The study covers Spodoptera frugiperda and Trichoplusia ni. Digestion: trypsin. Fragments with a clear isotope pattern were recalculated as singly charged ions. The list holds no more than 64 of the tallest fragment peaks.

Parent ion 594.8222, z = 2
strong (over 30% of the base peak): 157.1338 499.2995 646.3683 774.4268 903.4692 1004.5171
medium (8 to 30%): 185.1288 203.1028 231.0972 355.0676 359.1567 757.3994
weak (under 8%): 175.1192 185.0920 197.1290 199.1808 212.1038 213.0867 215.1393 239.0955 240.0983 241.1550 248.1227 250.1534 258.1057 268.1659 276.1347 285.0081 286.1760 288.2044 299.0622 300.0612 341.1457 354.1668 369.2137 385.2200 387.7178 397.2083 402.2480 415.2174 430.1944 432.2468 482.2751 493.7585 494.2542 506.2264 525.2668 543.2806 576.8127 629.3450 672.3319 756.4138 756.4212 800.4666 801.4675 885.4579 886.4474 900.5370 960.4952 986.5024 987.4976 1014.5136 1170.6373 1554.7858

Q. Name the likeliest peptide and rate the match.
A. AITEQFPNLR
Confidence: 99%

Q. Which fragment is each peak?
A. a2 (157.1338), y1 (175.1192), b2 (185.1288), internal-IT-H2O (197.1290), internal-TE-CO (203.1028), internal-PN (212.1038), internal-TE-H2O (213.0867), internal-IT (215.1393), internal-TE (231.0972), b3-H2O (268.1659), internal-QF (276.1347), b3 (286.1760), y2 (288.2044), internal-TEQ-H2O (341.1457), internal-TEQ (359.1567), y3-NH3 (385.2200), y6^2 (387.7178), b4-H2O (397.2083), y3 (402.2480), b4 (415.2174), y4-NH3 (482.2751), y8-H2O^2 (493.7585), y8-NH3^2 (494.2542), y4 (499.2995), internal-TEQF (506.2264), b5-H2O (525.2668), b5 (543.2806), y5-NH3 (629.3450), y5 (646.3683), b6-H2O (672.3319), y6-NH3 (757.3994), y6 (774.4268), y7-H2O (885.4579), y7-NH3 (886.4474), y7 (903.4692), y8-H2O (986.5024), y8-NH3 (987.4976), y8 (1004.5171)

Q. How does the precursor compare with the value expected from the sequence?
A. Calculation gives m/z 594.8222, hence an error of 0.0 ppm.

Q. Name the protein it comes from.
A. Phosphatidylinositol 4-kinase type 2 (LOC118277859, A0A9R0DGS4, Spodoptera frugiperda), residues 215 to 224; the same sequence is also encoded elsewhere (other genes: 2).